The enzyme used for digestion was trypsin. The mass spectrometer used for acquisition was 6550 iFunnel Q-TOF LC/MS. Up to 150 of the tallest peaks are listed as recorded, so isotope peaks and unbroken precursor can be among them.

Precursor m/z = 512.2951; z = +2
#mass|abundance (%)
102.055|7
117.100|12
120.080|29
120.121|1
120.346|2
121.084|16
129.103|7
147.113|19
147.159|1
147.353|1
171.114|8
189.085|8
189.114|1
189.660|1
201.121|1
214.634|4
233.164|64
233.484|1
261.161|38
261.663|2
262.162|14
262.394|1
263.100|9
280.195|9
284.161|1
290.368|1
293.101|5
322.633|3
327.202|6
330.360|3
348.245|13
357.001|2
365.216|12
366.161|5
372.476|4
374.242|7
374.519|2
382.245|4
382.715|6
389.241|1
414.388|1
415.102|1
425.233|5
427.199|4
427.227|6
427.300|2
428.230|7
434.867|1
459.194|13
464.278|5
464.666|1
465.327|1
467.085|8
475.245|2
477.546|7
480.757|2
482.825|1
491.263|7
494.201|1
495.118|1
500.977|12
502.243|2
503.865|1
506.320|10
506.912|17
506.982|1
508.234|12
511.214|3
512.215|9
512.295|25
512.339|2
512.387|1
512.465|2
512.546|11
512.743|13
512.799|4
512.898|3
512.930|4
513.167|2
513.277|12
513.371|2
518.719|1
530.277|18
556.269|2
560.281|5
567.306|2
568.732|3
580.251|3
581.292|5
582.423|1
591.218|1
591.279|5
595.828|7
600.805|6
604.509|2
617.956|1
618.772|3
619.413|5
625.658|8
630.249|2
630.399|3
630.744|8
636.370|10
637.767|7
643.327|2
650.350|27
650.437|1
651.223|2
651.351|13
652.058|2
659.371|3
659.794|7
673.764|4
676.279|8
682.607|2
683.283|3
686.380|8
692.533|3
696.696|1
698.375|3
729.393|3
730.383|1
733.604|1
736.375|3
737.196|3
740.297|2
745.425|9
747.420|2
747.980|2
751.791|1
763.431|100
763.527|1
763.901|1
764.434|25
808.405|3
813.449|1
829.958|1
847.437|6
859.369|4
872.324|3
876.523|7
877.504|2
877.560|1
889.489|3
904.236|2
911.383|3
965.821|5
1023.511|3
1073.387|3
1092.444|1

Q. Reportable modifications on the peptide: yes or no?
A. Modifications to report: none.

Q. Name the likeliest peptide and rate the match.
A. FLLDAVFAK
ID confidence: 99%

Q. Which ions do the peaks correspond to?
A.
y7	763.431
a2	233.164
b2	261.161
immonium F	120.080
y6	650.350
p(2+)	512.295
y7+i	764.434
y1	147.113
b2+i	262.162
y6+i	651.351
y3	365.216
y7-18	745.425
AV internal	171.114
b3	374.242
y8	876.523
y1-18	129.103
y4	464.278
b6	659.371
y2-17	201.121

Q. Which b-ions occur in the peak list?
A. b2, b3 and b6.

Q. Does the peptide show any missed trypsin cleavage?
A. Zero missed sites.